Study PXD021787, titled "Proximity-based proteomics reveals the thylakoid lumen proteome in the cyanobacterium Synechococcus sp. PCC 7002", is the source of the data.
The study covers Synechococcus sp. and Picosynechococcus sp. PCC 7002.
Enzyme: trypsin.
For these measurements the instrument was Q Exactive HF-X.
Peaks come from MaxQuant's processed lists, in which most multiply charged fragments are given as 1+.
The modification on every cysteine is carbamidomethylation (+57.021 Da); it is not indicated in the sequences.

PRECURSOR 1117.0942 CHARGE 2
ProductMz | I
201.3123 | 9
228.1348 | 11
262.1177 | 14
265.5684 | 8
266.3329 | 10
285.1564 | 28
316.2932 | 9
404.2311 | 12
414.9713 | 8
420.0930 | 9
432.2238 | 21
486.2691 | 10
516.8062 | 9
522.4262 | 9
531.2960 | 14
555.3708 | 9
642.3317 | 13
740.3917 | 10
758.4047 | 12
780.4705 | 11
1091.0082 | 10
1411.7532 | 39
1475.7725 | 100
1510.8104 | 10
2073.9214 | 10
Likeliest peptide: GINFVQVPTTLLAM(+15.99)VDASVGGK
Confidence in the match: possible, 60%
Alternative assignments: another sequence or form (possible, 40%)
Precursor neutral mass: 2232.174 Da
Fragment annotation: 228.1348 [int IN], 262.1177 [int NF], 285.1564 [b_3], 404.2311 [a_4], 432.2238 [b_4], 531.2960 [b_5], 642.3317 [b_6-NH3], 758.4047 [b_7], 1475.7725 [y_15]